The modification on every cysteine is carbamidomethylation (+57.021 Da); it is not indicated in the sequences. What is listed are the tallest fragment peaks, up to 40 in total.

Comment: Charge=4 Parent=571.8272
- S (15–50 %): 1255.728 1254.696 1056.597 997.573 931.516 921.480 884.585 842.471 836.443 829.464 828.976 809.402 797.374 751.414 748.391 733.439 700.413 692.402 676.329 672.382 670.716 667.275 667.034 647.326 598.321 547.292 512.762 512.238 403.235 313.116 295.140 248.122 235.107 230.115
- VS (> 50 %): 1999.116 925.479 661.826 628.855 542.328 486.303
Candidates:
  SVVTGAISSVKGKDLENLPITR | about even, 60%
Precursor neutral mass: 2283.280 Da
Matched peaks:
m/z 486.303: y4
m/z 842.471: y7
m/z 692.402: y12++
m/z 1999.116: y19
m/z 230.115: int(TGA)

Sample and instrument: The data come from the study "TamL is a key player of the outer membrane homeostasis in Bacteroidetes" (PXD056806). Sample species: Flavobacterium johnsoniae. Recorded for this sample: medium: CYE medium. Protease used: trypsin. Data were collected on timsTOF Pro.